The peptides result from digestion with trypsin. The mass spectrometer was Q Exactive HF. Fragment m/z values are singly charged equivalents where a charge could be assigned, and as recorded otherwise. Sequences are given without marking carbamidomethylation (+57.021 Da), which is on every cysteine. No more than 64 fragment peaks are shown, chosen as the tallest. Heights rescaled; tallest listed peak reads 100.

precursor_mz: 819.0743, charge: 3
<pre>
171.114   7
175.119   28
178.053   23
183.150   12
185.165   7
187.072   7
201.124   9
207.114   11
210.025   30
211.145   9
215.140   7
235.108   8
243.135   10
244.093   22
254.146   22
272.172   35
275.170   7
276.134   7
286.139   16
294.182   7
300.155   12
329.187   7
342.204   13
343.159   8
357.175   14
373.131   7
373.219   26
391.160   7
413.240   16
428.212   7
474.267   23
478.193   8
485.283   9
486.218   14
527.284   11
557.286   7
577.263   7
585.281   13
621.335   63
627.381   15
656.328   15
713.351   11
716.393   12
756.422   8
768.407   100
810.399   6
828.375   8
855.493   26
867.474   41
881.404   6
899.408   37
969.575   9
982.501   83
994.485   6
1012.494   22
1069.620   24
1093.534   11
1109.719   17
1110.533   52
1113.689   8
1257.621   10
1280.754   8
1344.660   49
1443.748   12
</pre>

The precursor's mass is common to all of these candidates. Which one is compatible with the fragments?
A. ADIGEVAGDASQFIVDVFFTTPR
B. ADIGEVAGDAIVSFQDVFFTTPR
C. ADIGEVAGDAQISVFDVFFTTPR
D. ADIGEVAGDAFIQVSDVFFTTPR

Candidate B.

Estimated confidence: firm, 99%
Annotation: {"int. IG": 171.114, "y1+": 175.119, "b2+": 187.072, "int. SF-CO": 207.114, "int. SF": 235.108, "int. QD": 244.093, "y2+": 272.172, "int. FQ": 276.134, "int. DIG": 286.139, "b3+": 300.155, "int. QDV": 343.159, "b4+": 357.175, "y3+": 373.219, "int. FQD": 391.160, "y4+": 474.267, "int. SFQD": 478.193, "b5+": 486.218, "b6+": 585.281, "y5+": 621.335, "b7+": 656.328, "b8+": 713.351, "y6+": 768.407, "b9+": 828.375, "y7+": 867.474, "b10-H2O+": 881.404, "b10+": 899.408, "y8+": 982.501, "b11-H2O+": 994.485, "b11+": 1012.494, "y10+": 1257.621, "y11+": 1344.660, "y12+": 1443.748}